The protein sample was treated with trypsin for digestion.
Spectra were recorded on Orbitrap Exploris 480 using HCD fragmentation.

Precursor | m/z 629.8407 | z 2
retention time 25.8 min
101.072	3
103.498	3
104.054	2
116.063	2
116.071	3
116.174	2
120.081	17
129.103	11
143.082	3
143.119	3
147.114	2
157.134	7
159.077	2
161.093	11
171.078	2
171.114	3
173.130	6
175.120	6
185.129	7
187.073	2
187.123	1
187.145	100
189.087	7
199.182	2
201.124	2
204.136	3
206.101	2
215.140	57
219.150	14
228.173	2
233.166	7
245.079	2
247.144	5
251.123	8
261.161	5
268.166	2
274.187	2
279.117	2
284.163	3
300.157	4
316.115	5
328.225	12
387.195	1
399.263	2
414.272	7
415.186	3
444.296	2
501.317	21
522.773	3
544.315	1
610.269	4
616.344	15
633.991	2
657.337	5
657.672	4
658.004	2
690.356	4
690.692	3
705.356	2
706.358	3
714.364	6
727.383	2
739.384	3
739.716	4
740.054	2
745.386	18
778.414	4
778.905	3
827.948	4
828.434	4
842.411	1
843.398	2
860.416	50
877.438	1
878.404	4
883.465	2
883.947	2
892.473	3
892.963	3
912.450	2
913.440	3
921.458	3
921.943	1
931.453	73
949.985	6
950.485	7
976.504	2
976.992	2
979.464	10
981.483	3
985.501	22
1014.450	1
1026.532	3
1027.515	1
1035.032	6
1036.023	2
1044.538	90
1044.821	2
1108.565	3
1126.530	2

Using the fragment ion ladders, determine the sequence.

Given a precursor m/z of 629.8407 and a charge of 2+, the neutral mass equals 1257.667 Da.

y ladder as read from the C-terminus, with water plus a proton (19.018) as the base:
y1 175.120: +156.102 = R
y2 274.187: +99.067 = V
y4 444.296: +170.109 = tentatively A + V, or G + L/I, order unknown
y5 501.317: +57.021 = G
y6 616.344: +115.027 = D
y7 745.386: +129.042 = E
y8 860.416: +115.030 = D
y9 931.453: +71.037 = A
y10 1044.538: +113.085 = L/I
The last y ion falls 214.14 short of MH+, which corresponds to tentatively L/I + T, order unknown

b ions, from the N-terminus, starting at a proton (1.007):
b2 215.140: +214.133 = tentatively L/I + T, order unknown
b3 328.225: +113.085 = L/I
b4 399.263: +71.038 = A

The steps fix [214.133 Da]LADEDG[170.109 Da]VR, where a mass stands for residues that they leave open. Each L may be isoleucine.

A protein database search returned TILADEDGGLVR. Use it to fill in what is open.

- TI: calculated 214.132, observed 214.133
- GL: calculated 170.106, observed 170.109
Calculated mass 1257.656 Da; observed 1257.667 Da.

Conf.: 0.99
Labelled peaks:
ion	m/z
int(GL-CO)	143.119
int(LA-CO)	157.134
int(AD-CO)	159.077
int(GL)	171.114
y_1	175.120
int(LA)	185.129
int(AD)	187.073
a_2	187.145
b_2	215.140
int(DE)	245.079
y_2	274.187
int(LAD)	300.157
int(ADE)	316.115
b_3	328.225
b_4	399.263
y_4	444.296
y_5	501.317
y_10++	522.773
y_6	616.344
y_7-H2O	727.383
y_7	745.386
y_8-H2O	842.411
y_8	860.416
y_9-H2O	913.440
y_9	931.453
y_10-H2O	1026.532
y_10-NH3	1027.515
y_10	1044.538